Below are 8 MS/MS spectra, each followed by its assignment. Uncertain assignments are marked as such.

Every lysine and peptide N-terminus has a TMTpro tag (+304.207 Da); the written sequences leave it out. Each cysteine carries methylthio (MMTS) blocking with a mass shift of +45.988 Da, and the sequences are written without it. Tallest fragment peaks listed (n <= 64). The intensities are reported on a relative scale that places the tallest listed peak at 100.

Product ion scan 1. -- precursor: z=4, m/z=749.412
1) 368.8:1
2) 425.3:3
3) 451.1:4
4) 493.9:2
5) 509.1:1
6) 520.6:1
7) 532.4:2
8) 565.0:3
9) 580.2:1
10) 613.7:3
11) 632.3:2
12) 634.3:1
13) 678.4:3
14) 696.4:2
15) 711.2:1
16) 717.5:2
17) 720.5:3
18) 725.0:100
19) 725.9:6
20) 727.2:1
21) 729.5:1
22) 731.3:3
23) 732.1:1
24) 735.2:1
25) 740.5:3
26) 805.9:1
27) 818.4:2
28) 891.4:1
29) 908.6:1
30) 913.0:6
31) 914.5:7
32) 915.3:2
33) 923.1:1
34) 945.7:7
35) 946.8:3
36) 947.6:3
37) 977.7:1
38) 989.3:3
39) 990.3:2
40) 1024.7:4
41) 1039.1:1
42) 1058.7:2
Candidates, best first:
* AELVLIDEDDEKS[+79.9663]LREK [strong]
Identified fragments: y(4)++ 425.3 | y(1)+ 451.1 | precursor-H3PO4++++ 725.0 | y(7)-H3PO4++ 740.5 | b(13)-H3PO4++ 1024.7

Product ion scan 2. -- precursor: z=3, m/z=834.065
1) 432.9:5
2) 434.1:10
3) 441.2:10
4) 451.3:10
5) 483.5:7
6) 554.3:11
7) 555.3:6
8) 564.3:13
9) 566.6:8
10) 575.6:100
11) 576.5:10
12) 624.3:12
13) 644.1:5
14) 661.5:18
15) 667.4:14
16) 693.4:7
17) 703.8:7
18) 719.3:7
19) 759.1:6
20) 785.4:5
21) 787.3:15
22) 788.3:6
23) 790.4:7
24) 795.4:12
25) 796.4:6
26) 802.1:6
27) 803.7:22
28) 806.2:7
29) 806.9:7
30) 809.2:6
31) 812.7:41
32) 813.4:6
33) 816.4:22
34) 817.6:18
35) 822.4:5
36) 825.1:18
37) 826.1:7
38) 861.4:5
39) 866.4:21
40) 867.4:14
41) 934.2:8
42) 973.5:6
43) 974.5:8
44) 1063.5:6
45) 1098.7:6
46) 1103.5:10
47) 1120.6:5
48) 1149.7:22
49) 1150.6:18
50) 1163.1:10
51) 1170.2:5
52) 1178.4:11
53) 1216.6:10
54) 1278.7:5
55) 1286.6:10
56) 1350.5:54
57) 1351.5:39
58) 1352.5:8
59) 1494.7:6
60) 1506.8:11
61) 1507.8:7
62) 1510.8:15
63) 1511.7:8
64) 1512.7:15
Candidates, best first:
* DGFYM[+15.9949]EDGDPSVAQLLHER with an M+1 precursor [very strong]
Identified fragments: y(3)+ 441.2 | y(4)+ 554.3 | y(10)++ 575.6 | b(3)+ 624.3 | y(12)++ 661.5 | y(5)+ 667.4 | y(13)++ 719.3 | b(4)+ 787.3 | b(4)+ isotope 788.3 | y(6)+ 795.4 | y(6)+ isotope 796.4 | y(7)+ 866.4 | y(7)+ isotope 867.4 | b(15)++ 973.5 | b(6)+ 1063.5 | b(17)++ 1098.7 | y(10)+ 1149.7 | y(10)+ isotope 1150.6 | b(18)++ 1163.1 | b(7)+ 1178.4 | b(9)+ 1350.5 | b(9)+ isotope 1351.5

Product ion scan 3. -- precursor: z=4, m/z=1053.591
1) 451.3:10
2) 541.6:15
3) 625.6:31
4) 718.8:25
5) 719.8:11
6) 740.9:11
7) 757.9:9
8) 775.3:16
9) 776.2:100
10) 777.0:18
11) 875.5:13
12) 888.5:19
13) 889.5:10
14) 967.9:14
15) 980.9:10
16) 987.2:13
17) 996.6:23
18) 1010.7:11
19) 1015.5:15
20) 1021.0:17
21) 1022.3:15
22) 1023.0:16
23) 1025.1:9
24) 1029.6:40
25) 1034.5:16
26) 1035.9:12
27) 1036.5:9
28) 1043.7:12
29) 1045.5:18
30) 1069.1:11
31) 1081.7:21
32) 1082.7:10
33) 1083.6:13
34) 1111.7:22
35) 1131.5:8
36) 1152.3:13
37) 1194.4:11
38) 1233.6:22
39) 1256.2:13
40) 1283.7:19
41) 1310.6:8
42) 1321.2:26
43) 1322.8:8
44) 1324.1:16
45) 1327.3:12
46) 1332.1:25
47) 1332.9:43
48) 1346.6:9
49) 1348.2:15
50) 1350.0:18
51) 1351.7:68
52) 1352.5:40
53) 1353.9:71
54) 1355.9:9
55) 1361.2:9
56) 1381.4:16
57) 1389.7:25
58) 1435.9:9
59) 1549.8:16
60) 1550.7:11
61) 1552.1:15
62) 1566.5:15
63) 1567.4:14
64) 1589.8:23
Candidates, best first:
* NKPTSLWNPT[+79.9663]YGSWFTEKPTKK [very weak]
* NKPTSLWNPTY[+79.9663]GSWFTEKPTKK [very weak]
* NKPTSLWNPTYGS[+79.9663]WFTEKPTKK [very weak]
* NKPTSLWNPTYGSWFT[+79.9663]EKPTKK [very weak]
Too few site-determining ions to place the modification firmly.
Identified fragments for the first candidate: y(1)+ 451.3 | y(4)++ 541.6 | b(6)++ 625.6 | b(11)-H2O++ 987.2 | y(4)+ 1081.7 | y(4)+ isotope 1082.7 | b(14)-H2O++ 1152.3 | y(14)++ 1332.1 | b(17)++ 1350.0 | b(7)+ 1435.9 | b(8)+ 1549.8 | b(8)+ isotope 1550.7

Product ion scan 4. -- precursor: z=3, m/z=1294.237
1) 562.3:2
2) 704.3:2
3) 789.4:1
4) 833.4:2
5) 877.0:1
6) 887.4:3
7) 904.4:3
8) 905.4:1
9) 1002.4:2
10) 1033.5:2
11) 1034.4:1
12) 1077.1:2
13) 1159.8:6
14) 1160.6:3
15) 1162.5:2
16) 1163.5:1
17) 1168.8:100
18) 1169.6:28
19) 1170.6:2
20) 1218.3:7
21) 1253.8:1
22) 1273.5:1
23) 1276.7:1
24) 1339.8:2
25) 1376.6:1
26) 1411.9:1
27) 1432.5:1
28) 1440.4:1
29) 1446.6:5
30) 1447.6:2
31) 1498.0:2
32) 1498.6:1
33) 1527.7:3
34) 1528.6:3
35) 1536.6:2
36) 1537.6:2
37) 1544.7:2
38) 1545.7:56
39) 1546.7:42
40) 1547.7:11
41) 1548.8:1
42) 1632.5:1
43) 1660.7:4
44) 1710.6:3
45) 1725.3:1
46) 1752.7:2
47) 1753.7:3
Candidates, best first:
* QEPEVN[+0.9840]GGSGDAVPSGNEVSENMEEEAENQAESR [moderate]
Identified fragments: b(2)+ 562.3 | y(6)+ 704.3 | b(5)+ 887.4 | y(8)+ 904.4 | y(8)+ isotope 905.4 | b(6)+ 1002.4 | y(10)+ 1162.5 | y(10)+ isotope 1163.5 | y(21)++ 1168.8 | y(22)++ 1218.3 | b(12)+ 1446.6 | b(12)+ isotope 1447.6 | b(13)-H2O+ 1527.7 | b(13)-NH3+ 1528.6 | b(13)+ 1545.7 | b(13)+ isotope 1546.7 | y(15)+ 1752.7

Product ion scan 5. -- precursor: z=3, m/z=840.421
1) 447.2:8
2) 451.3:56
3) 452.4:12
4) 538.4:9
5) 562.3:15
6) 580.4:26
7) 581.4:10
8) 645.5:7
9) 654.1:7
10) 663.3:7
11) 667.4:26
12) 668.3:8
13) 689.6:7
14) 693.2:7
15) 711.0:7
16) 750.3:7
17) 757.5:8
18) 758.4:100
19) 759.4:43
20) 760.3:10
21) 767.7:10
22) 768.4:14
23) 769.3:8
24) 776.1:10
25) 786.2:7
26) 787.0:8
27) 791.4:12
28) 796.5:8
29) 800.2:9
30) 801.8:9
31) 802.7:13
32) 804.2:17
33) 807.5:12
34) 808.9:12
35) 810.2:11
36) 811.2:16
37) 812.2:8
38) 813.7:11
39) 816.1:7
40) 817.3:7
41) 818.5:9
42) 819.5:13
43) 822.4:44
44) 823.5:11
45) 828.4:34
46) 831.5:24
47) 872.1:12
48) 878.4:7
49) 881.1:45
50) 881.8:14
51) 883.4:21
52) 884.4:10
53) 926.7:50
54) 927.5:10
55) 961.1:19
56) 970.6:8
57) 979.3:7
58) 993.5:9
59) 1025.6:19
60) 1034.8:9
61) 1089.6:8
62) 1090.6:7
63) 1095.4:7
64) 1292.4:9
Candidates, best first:
* AADPVPSFDESSQDTSEK with an M+1 precursor [very strong]
Identified fragments: b(2)+ 447.2 | y(1)+ 451.3 | y(1)+ isotope 452.4 | b(3)+ 562.3 | y(2)+ 580.4 | y(2)+ isotope 581.4 | y(3)+ 667.4 | y(3)+ isotope 668.3 | b(11)++ 711.0 | b(5)+ 758.4 | b(5)+ isotope 759.4 | y(4)+ 768.4 | y(4)+ isotope 769.3 | b(13)++ 818.5 | y(13)-H2O++ 872.1 | y(13)++ 881.1 | y(5)+ 883.4 | y(5)+ isotope 884.4 | b(15)++ 926.7 | b(16)-H2O++ 961.1 | b(17)-H2O++ 1025.6 | b(17)++ 1034.8 | b(8)+ 1089.6 | b(8)+ isotope 1090.6

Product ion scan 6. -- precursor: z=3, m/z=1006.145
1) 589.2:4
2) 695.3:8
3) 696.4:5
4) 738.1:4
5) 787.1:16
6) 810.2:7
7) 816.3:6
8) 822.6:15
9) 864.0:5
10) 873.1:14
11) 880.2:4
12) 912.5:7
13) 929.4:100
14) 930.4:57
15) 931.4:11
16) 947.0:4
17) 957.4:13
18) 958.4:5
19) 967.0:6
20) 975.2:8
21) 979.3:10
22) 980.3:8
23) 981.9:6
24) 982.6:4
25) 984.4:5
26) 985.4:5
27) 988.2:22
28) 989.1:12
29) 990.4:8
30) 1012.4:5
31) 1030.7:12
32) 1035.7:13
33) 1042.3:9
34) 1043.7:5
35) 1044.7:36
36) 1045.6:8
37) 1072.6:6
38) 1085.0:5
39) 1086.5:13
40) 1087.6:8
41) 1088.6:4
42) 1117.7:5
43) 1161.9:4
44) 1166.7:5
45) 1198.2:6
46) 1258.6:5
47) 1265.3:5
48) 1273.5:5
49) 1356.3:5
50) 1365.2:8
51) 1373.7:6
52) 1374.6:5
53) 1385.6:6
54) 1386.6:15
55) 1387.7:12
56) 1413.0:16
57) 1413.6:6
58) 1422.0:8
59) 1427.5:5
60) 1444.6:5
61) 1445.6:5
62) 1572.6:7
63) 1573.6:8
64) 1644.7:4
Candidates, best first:
* AGYVDFEN[+0.9840]GQWATDDIPDDLNSIR [strong]
Identified fragments: b(4)+ 695.3 | b(4)+ isotope 696.4 | b(5)+ 810.2 | b(12)++ 822.6 | b(13)++ 873.1 | y(8)+ 929.4 | b(6)+ 957.4 | b(6)+ isotope 958.4 | b(15)++ 988.2 | y(18)++ 1030.7 | b(16)-H2O++ 1035.7 | y(9)+ 1042.3 | b(16)++ 1044.7 | b(7)+ 1086.5 | b(7)+ isotope 1087.6 | b(9)+ 1258.6 | b(22)++ 1365.2 | y(12)+ 1373.7 | y(12)+ isotope 1374.6 | b(10)+ 1386.6 | b(10)+ isotope 1387.7 | y(13)+ 1444.6 | y(13)+ isotope 1445.6 | b(11)+ 1572.6 | b(11)+ isotope 1573.6

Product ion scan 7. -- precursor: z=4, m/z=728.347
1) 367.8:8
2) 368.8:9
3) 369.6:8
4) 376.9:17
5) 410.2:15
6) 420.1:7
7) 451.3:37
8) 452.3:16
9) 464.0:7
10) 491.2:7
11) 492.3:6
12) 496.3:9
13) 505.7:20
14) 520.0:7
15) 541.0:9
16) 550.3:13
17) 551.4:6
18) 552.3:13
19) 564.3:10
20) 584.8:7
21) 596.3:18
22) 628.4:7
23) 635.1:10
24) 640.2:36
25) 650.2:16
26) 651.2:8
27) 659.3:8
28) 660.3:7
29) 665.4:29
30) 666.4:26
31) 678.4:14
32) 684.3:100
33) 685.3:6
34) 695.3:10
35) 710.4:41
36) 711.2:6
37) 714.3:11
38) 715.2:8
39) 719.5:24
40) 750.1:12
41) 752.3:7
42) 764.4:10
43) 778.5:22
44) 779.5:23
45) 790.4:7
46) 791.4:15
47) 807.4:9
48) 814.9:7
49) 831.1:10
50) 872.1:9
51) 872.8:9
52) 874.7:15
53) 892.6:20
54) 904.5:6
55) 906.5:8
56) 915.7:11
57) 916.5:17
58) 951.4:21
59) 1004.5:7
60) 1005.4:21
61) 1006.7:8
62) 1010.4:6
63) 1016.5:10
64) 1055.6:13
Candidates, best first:
* SQMTQEASDEAEDMKEAMNR with an M+1 precursor [moderate]
Identified fragments: y(3)+ 420.1 | y(4)+ 491.2 | y(10)++ 750.1 | b(4)+ 752.3 | y(12)++ 872.1 | y(13)++ 915.7 | y(14)++ 951.4

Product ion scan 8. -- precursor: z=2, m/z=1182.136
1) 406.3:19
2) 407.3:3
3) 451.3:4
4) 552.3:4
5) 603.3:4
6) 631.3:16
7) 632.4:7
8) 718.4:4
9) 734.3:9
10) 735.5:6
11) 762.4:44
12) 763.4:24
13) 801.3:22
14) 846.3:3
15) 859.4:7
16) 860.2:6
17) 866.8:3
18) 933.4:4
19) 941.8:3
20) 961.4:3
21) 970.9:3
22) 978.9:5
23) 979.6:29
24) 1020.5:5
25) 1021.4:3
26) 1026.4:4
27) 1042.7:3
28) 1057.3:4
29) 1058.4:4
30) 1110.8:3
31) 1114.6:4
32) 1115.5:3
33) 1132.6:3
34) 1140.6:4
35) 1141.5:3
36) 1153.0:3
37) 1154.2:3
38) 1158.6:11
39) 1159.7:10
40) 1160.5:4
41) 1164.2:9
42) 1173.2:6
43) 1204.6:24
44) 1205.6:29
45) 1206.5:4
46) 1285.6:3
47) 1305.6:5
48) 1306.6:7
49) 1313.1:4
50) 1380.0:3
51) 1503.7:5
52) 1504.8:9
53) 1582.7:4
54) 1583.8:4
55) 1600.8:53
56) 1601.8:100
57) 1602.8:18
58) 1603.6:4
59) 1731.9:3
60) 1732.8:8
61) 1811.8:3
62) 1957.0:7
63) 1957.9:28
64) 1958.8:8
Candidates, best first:
* TPQMPPTTPSSSFFTK with an M+1 precursor [very strong]
Identified fragments: b(1)+ 406.3 | b(1)+ isotope 407.3 | y(1)+ 451.3 | y(2)+ 552.3 | a(3)+ 603.3 | b(3)+ 631.3 | b(3)+ isotope 632.4 | a(4)+ 734.3 | b(4)+ 762.4 | b(4)+ isotope 763.4 | y(12)++ 801.3 | b(5)+ 859.4 | y(5)+ 933.4 | y(6)+ 1020.5 | y(6)+ isotope 1021.4 | b(8)-H2O+ 1140.6 | b(8)+ 1158.6 | b(8)+ isotope 1159.7 | y(8)+ 1204.6 | y(9)+ 1305.6 | y(11)+ 1503.7 | y(12)-H2O+ 1582.7 | y(12)+ 1600.8 | y(13)+ 1731.9 | y(15)+ 1957.0

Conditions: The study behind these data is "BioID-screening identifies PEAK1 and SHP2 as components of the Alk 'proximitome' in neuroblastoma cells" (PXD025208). The sample under study is from Homo sapiens. Proteolysis was carried out with trypsin. The mass spectrometer used was Orbitrap Fusion Lumos, with CID as the fragmentation method. The fragment scans are low resolution (about ±0.5 m/z).